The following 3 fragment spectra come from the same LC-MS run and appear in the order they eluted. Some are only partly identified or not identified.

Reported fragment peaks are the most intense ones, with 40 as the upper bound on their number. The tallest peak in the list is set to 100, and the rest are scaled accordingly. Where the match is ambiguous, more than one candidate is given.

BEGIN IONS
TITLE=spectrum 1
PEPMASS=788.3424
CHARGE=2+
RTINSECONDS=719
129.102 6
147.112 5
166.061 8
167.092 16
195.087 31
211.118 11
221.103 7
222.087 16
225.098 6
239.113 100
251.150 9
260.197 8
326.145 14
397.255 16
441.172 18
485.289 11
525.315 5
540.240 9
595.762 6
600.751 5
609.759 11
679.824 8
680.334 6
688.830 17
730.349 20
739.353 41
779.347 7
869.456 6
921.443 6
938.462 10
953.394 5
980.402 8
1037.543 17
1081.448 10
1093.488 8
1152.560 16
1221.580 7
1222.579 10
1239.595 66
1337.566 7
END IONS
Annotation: y1 147.112 | y2 260.197 | y3 397.255 | y4 525.315 | y11 1337.566 | b2 239.113 | b3 326.145 | b4 441.172 | b5 540.240 | y1-18 129.102 | y8-98 938.462 | y9-98 1037.543 | y10-98 1152.560 | y11-98 1239.595 | y12-98^2 688.830 | b2-18 221.103 | b9-98 953.394 | b10-98 1081.448 | b11-98^2 609.759 | a2 211.118 | prec-98^2 739.353 | internal HS 225.098 | internal HL 251.150
Putative peptide: THSDVS[+79.9663]SEQQHLK [moderate]; alternatively THSDVSS[+79.9663]EQQHLK [very low]
The doubt is over which residue is modified.
Precursor neutral mass: 1574.670 Da

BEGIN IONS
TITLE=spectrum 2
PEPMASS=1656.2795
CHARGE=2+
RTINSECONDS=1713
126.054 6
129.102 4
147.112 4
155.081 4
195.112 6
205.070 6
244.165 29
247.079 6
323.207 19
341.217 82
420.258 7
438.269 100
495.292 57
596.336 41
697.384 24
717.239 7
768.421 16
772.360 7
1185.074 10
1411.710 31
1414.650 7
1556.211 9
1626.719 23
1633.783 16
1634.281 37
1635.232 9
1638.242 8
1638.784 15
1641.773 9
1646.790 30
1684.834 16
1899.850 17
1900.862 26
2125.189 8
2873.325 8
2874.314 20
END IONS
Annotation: y1 147.112 | y2 244.165 | y3 341.217 | y4 438.269 | y5 495.292 | y6 596.336 | y7 697.384 | y8 768.421 | y15 1411.710 | y18 1684.834 | b13 1414.650 | b15 1626.719 | b18 1899.850 | y1-18 129.102 | y3-18 323.207 | y4-18 420.258 | prec-18^2 1646.790 | internal GP 155.081 | internal PP 195.112 | b18 13C 1900.862
Putative peptide: TVFSNGYSSPSMRPDVSSPPSSSSTATTGPPPK at M+1 [high]
Modified residues: none | Molecular formula: C141H220N38O52S | Theoretical neutral mass: 3309.5460 Da | Precursor neutral mass: 3310.544 Da (M+1 peak) | Residues whose order the peaks leave open: T1-R13, P14-D15, V16-S18, P19-T25

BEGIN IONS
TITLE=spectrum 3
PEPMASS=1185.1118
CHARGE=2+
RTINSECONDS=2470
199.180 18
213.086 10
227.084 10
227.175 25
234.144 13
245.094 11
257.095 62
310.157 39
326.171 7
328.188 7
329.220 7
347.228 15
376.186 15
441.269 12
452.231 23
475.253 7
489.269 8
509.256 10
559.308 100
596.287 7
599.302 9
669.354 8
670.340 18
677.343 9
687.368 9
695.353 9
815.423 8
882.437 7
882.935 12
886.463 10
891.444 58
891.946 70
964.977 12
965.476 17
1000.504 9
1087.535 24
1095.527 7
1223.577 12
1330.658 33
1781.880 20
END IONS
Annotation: y2 234.144 | y3 347.228 | y5 559.308 | y6 687.368 | y7 815.423 | y8 886.463 | y9 1000.504 | y10 1087.535 | y13 1330.658 | y15 1781.880 | y15^2 891.444 | y16^2 964.977 | b2 227.175 | b4 441.269 | y3-18 329.220 | y6-18 669.354 | y6-17 670.340 | y15-18^2 882.437 | y15-17^2 882.935 | a2 199.180 | internal PD 213.086 | internal PDL 326.171 | internal LVD 328.188 | internal PK[+226.0776] 452.231 | internal LVDF 475.253 | internal PK[+226.0776]G 509.256 | internal PK[+226.0776]GS 596.287 | internal FPK[+226.0776] 599.302 | internal PK[+226.0776]GSV 695.353 | y15^2 13C 891.946 | y16^2 13C 965.476
Putative peptide: LLVDFPK[+226.0776]GSVSNAQQPDLSK [high]
Modified residues: biotinylation on K7 | Molecular formula: C105H169N27O33S | Theoretical neutral mass: 2368.2097 Da | Precursor neutral mass: 2368.209 Da | Residues whose order the peaks leave open: V3-D4, P6-K7, G8-V10, P16-D17, S19-K20

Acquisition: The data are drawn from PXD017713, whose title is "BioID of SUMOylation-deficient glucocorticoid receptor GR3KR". Sample origin: Homo sapiens. Biotinylated proteins purified on Strep-Tactin beads, eluted with biotin, reduced, alkylated, trypsin digested, C18 cleanup; nanoLC C18 60-min gradient on Orbitrap Elite, DDA top20 CID in ion trap. Experimental condition: strain: Flp-In 293 T-REx; material: cells; genotype: BirA*-GR3KR SUMOylation-deficient glucocorticoid receptor (K277,293,703R), tetracycline-inducible; treatment: dexamethasone; time: 6 h; extract: Strep-Tactin biotin pull-down. Proteins were digested with trypsin. The peptide ions were fragmented by HCD; the mass spectrometer was LTQ Orbitrap Elite.